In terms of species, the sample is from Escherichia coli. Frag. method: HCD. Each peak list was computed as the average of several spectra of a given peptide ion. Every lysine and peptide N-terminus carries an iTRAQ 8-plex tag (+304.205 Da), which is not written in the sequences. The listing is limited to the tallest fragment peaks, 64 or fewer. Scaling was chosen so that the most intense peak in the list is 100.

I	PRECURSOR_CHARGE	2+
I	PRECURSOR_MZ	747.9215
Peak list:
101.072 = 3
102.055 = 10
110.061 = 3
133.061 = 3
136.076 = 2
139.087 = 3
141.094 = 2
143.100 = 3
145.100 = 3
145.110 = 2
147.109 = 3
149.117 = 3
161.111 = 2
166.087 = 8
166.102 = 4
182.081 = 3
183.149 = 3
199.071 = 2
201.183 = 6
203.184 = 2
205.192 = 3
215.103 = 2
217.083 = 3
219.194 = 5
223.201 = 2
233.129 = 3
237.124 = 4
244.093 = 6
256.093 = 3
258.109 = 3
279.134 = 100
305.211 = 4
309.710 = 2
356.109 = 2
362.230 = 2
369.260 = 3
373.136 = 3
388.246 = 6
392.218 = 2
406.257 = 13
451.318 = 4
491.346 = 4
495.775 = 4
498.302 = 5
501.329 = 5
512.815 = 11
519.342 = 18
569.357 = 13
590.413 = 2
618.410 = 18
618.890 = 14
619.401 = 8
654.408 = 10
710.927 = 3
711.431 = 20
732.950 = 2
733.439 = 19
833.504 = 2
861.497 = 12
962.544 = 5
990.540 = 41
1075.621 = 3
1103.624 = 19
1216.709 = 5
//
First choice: TIVDQELLPY
Chance of being right: 0.99
PTMs: only the fixed ones
Elemental formula: C62[13C]7H111N14[15N]O21
Cleavages seen: 9 of 9
Protein's organism: Escherichia coli
Order not shown by the fragments: none
Annotation: 101.072 is imm(Q) | 102.055 is imm(E) | 136.076 is imm(Y) | 182.081 is y1 | 215.103 is internal-VD | 244.093 is internal-DQ | 258.109 is internal-QE | 279.134 is y2 | 305.211 is whole tag | 373.136 is internal-DQE | 392.218 is y3 | 406.257 is b1 | 491.346 is a2 | 501.329 is b2-H2O | 519.342 is b2 | 590.413 is a3 | 618.410 is b3 | 733.439 is b4 | 833.504 is a5 | 861.497 is b5 | 962.544 is a6 | 990.540 is b6 | 1075.621 is a7 | 1103.624 is b7 | 1216.709 is b8